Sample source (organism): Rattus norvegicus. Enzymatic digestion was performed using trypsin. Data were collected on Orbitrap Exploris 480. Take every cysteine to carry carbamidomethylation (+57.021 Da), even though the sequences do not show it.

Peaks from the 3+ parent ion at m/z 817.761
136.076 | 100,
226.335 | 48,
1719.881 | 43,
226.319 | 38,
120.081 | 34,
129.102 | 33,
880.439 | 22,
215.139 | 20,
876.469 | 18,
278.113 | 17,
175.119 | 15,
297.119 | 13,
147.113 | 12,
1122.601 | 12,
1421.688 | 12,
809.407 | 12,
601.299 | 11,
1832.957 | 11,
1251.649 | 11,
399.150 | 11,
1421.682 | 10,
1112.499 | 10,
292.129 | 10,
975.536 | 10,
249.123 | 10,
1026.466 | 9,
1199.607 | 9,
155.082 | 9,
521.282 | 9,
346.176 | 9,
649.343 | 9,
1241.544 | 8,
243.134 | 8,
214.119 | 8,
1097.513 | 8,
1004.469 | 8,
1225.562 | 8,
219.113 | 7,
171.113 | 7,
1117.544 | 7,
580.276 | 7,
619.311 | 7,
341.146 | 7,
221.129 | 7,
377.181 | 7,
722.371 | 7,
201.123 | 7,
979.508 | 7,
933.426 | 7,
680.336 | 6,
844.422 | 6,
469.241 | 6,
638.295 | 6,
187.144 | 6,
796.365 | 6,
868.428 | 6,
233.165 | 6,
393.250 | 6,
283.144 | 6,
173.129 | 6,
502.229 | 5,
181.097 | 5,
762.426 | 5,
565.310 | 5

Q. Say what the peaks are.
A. y1+ at 175.119, y5+ at 521.282, y6+ at 649.343, y7+ at 762.426, y8+ at 876.469, y9+ at 975.536, y10+ at 1122.601, y11+ at 1251.649, y16+ at 1719.881, y17+ at 1832.957, b2+ at 243.134, b5+ at 619.311, b4-H2O+ at 502.229, b5-H2O+ at 601.299, a2+ at 215.139, internal PG at 155.082, internal NV at 214.119, internal FA at 219.113, internal YN at 278.113, internal PGGE at 341.146, internal YNV at 377.181, internal PGGEK at 469.241, F immonium at 120.081, Y immonium at 136.076

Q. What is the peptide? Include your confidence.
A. ELYNVLPGGEKEFVNLQGFAAR (0.99)

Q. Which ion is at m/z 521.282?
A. The signal at m/z 521.282 corresponds to y5+, namely the last 5 residues (GFAAR), charge 1+.